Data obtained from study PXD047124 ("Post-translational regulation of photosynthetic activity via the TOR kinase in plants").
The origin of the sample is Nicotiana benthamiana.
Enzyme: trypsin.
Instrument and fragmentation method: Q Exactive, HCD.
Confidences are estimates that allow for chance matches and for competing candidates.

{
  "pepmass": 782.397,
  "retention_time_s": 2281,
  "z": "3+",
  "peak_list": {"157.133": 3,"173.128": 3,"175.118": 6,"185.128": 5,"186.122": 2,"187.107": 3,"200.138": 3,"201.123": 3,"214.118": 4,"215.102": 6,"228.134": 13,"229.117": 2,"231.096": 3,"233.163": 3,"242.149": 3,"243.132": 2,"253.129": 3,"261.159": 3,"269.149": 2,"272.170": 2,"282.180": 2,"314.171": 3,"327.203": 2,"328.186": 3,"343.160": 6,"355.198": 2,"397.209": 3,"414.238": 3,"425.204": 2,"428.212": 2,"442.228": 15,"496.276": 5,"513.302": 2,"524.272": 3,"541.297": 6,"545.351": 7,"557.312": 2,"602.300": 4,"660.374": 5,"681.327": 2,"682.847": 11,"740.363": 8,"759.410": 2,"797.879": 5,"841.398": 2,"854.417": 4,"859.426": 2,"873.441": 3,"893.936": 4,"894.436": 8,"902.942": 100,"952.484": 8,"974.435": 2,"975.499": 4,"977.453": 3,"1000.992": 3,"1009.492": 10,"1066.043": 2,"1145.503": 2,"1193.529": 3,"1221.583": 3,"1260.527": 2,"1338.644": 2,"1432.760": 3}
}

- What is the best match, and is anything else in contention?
  VDLNVPLDDNFNITDDTRIR (very high)

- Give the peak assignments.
  175.118 = y1; 186.122 = int NV-28; 187.107 = a2; 200.138 = int LN-28; 201.123 = int DL-28; 214.118 = int NV; 215.102 = b2; 228.134 = int LN; 229.117 = int DL; 327.203 = int LNV; 328.186 = b3; 343.160 = int DLN; 425.204 = b4-17; 442.228 = b4; 513.302 = a5; 524.272 = b5-17; 541.297 = b5; 545.351 = y4; 660.374 = y5; 682.847 = y11^2+; 740.363 = y12^2+; 797.879 = y13^2+; 854.417 = y14^2+; 859.426 = y7-17; 893.936 = y15-18^2+; 894.436 = y15-17^2+; 902.942 = y15^2+; 952.484 = y16^2+; 1000.992 = y17-17^2+; 1009.492 = y17^2+; 1066.043 = y18^2+

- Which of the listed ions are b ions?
  b2, b3, b4 and b5.

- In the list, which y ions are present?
  y1, y4, y5, y11, y12, y13, y14, y15, y16, y17 and y18.

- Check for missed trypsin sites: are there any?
  No cut occurred after R18, so the count is 1.